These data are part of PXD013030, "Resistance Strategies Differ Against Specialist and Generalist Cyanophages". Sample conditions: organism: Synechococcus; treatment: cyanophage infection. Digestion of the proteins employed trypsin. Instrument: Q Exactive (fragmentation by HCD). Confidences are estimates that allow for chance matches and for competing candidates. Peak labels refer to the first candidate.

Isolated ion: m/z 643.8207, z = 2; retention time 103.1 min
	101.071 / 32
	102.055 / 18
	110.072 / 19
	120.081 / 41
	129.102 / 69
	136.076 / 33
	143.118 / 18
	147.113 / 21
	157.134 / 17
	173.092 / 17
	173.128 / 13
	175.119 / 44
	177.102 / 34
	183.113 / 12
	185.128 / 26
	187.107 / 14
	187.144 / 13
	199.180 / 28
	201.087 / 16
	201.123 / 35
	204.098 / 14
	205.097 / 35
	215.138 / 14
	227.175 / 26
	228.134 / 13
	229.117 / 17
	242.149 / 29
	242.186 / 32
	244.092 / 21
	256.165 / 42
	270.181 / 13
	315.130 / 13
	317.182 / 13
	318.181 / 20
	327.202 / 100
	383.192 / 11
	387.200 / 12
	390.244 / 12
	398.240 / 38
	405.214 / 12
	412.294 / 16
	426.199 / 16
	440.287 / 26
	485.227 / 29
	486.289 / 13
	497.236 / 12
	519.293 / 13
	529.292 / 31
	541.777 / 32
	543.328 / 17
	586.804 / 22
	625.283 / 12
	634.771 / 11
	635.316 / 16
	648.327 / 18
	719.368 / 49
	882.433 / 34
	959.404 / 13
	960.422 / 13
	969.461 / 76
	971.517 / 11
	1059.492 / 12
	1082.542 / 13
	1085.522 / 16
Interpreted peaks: {"y_8": 969.461, "y_1-H2O": 129.102, "y_6": 719.368, "immonium F": 120.081, "b_2": 205.097, "a_2": 177.102, "y_7": 882.433, "immonium Y": 136.076, "y_9++": 541.777, "y_8++": 485.227, "y_1": 147.113, "b_3": 318.181, "y_5": 648.327, "immonium E": 102.055, "prec-NH3++": 635.316, "y_4": 519.293, "y_9": 1082.542, "b_4-H2O": 387.200, "b_4": 405.214, "y_3": 390.244}
Putative peptide: GFISYAEESRK (0.99)
Chemical formula: C57H87N15O19
Precursor mass error: -2.7 ppm
Explained intensity: 38%
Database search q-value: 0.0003
Measured neutral mass: 1285.627 Da
Stretches of unproven order: G1-F2, S9-R10